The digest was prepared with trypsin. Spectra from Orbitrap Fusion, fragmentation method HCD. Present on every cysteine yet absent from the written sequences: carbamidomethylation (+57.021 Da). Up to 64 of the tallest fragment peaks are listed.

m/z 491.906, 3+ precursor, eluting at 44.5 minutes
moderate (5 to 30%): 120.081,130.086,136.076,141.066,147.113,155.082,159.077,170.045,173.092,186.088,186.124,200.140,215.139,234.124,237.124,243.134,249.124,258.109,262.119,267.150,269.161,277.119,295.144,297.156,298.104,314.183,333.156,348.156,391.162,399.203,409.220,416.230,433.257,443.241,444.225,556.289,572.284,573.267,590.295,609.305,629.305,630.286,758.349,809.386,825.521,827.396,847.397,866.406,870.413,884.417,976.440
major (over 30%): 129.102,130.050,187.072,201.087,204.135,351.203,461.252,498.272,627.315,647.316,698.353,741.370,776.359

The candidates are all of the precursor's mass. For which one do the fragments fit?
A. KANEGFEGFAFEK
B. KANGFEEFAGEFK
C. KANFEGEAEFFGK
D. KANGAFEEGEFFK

Chosen: C (KANFEGEAEFFGK). b and y ion matches: 7 for A, 7 for B, 16 for C and 5 for D.

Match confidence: firm, 99%
Explained peaks:
mz,ion
204.135,y2
498.272,y4
351.203,y3
698.353,y6
461.252,b4
627.315,y5
129.102,y1-H2O
187.072,int. EG
647.316,b6
776.359,b7
201.087,int. EA
444.225,b4-NH3
884.417,y8
590.295,b5
147.113,y1
609.305,y5-H2O
314.183,b3
173.092,int. EA-CO
186.124,y2-H2O
348.156,int. AEF
277.119,int. FE
159.077,int. EG-CO
297.156,b3-NH3
267.150,int. FF-CO
433.257,a4
629.305,b6-H2O
262.119,int. NF
249.124,int. FE-CO
120.081,imm(F)
758.349,b7-H2O
847.397,b8
130.086,y1-NH3
333.156,int. ANF
866.406,y8-H2O
443.241,b4-H2O
573.267,b5-NH3
391.162,int. NFE
827.396,y7
186.088,int. AN
572.284,b5-H2O
809.386,y7-H2O
258.109,int. GEA
234.124,int. NF-CO
630.286,b6-NH3
295.144,int. FF
200.140,b2
976.440,b9